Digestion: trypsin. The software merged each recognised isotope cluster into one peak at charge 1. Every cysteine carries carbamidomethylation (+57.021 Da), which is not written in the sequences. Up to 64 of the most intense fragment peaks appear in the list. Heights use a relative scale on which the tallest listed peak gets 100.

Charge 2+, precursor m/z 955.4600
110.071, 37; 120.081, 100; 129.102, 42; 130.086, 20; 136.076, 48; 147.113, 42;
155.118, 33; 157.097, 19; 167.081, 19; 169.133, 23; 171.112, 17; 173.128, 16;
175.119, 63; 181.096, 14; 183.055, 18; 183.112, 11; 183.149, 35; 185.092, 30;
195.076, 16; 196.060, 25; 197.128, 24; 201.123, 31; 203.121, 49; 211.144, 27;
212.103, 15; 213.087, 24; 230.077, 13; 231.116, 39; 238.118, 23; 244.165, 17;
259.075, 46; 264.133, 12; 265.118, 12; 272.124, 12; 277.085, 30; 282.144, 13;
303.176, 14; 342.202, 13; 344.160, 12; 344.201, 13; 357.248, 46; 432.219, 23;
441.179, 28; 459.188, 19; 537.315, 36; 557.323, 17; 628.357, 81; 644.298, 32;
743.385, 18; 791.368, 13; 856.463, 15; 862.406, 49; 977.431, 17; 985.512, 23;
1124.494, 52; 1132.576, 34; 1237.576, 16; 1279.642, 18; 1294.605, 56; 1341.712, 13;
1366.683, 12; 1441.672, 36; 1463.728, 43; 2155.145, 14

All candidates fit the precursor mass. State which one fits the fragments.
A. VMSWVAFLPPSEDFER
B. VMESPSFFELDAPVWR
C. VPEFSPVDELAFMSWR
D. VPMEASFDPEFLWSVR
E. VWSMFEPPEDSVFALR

B = VMESPSFFELDAPVWR. In terms of matched b and y ions, the counts are 2 for A, 11 for B, 2 for C, 2 for D and 1 for E.

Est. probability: 0.99
Ions assigned: 120.081 [immonium F], 175.119 [y1], 203.121 [a2], 231.116 [b2], 272.124 [internal SPS], 557.323 [y4], 628.357 [y5], 743.385 [y6], 856.463 [y7], 985.512 [y8], 1132.576 [y9], 1279.642 [y10], 1366.683 [y11], 1463.728 [y12]